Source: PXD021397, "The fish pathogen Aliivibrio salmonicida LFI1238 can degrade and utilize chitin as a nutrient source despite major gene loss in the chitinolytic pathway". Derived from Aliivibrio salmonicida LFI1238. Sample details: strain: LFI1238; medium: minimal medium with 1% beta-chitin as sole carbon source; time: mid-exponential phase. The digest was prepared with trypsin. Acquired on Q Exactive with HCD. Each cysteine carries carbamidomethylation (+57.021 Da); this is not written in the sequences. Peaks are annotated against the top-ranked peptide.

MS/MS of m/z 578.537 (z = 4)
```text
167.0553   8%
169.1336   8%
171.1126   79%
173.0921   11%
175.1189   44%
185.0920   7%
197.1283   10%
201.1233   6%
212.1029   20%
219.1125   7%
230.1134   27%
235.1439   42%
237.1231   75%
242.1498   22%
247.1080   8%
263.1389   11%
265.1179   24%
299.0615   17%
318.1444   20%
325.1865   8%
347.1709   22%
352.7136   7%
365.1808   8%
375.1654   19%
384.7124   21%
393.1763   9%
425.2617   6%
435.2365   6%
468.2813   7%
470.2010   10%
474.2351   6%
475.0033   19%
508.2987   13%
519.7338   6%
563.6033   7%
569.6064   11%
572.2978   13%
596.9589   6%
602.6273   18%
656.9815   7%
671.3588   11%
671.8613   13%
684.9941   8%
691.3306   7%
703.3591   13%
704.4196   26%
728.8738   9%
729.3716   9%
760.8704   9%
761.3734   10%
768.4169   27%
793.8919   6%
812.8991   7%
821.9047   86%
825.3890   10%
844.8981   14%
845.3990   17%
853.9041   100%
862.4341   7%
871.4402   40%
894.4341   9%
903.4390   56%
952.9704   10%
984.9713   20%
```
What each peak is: 175.1189 y1, 425.2617 y3, 572.2978 y4, 671.3588 y5, 768.4169 y6, 384.7124 y6++, 435.2365 y7++, 703.3591 y11++, 760.8704 y12++, 825.3890 y13++, 853.9041 y14++, 569.6064 y14+++, 903.4390 y15++, 602.6273 y15+++, 984.9713 y16++, 656.9815 y16+++, 171.1126 b2, 242.1498 b3, 508.2987 y4-CH4SO, 704.4196 y6-CH4SO, 352.7136 y6-CH4SO++, 728.8738 y12-CH4SO++, 821.9047 y14-CH4SO++, 844.8981 y14-H2O++, 845.3990 y14-NH3++, 871.4402 y15-CH4SO++, 894.4341 y15-H2O++, 952.9704 y16-CH4SO++, 325.1865 b4-H2O, 169.1336 PV-CO internal, 173.0921 AT internal, 197.1283 PV internal, 212.1029 GAT-H2O internal, 230.1134 GAT internal, 235.1439 YV-CO internal, 237.1231 TY-CO internal, 247.1080 TY-H2O internal, 263.1389 YV internal, 265.1179 TY internal, 393.1763 GATY internal, 729.3716 y12-CH4SO++ 13C, 761.3734 y12++ 13C
Best hit: LGATYVGEDNERHTPVM(ox)IHR - 0.99
Molecular formula: C98H155N31O32S | Calculated mass: 2310.1175 Da | Protein match: Threonine--tRNA ligase (thrS, B6EN34) | Location: 493-512 | Organism: Aliivibrio salmonicida